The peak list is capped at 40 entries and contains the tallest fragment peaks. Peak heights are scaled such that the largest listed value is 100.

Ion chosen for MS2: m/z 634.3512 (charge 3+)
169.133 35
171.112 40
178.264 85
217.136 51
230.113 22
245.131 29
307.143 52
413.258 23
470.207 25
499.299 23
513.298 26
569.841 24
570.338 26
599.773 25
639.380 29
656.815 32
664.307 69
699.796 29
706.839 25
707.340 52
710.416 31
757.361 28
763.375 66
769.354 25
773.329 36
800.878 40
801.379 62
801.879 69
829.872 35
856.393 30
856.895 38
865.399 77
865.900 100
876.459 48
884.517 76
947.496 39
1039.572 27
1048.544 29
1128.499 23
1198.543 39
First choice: RPNKPLFTALVTQC[+57.0215]QK (90%)
Molecular formula: C84H141N25O23S; Theoretical neutral mass: 1900.0353 Da; Mass error: -1.8 ppm; Explained intensity: 20%; Bonds covered: 5 of 15; Neutral mass: 1900.032 Da
Peaks accounted for: 664.307 y5, 763.375 y6, 876.459 y7, 947.496 y8, 1048.544 y9, 513.298 b9(2+), 569.841 b10(2+), 570.338 b10(2+) isotope

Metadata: The sample: organism: Papio (baboon). The peptides result from digestion with trypsin. The instrument in this experiment was Orbitrap Fusion Lumos; ions were fragmented by HCD.